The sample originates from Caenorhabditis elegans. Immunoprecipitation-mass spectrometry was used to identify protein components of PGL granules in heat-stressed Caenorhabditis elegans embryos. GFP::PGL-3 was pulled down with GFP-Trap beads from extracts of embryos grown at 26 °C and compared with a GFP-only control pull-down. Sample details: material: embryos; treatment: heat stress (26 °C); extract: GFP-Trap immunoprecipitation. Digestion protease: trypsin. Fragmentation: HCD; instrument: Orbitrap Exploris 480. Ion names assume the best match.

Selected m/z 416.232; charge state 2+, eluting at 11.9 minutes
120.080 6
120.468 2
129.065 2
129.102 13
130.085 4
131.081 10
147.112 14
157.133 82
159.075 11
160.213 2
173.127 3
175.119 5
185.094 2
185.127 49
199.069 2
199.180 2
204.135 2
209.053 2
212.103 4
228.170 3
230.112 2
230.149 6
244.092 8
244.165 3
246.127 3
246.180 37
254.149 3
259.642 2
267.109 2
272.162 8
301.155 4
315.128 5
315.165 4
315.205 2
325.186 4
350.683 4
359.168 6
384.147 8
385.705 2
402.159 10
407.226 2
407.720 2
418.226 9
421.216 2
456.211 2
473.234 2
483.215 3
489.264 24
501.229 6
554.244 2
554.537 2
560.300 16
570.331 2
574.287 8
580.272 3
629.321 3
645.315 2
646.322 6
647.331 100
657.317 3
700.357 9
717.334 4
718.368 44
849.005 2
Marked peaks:
- AG internal, 129.065
- y1-H2O, 129.102
- y1-NH3, 130.085
- AS-CO internal, 131.081
- y1, 147.112
- a2, 157.133
- AS internal, 159.075
- b2, 185.127
- ASA-H2O internal, 212.103
- y2-H2O, 228.170
- ASA internal, 230.112
- AGD internal, 244.092
- a3, 244.165
- y2, 246.180
- b3-H2O, 254.149
- b3, 272.162
- AAGD internal, 315.128
- y7-H2O^2, 315.165
- b4-H2O, 325.186
- y8-H2O^2, 350.683
- prec-H2O^2, 407.226
- prec-NH3^2, 407.720
- y4, 418.226
- y5, 489.264
- y6, 560.300
- y7-H2O, 629.321
- y7, 647.331
- y8-H2O, 700.357
- y8, 718.368
Peptide: LASAAGDVK (99%)
PTMs: none
Monoisotopic mass: 830.4498 Da
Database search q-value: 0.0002
Precursor neutral mass: 830.449 Da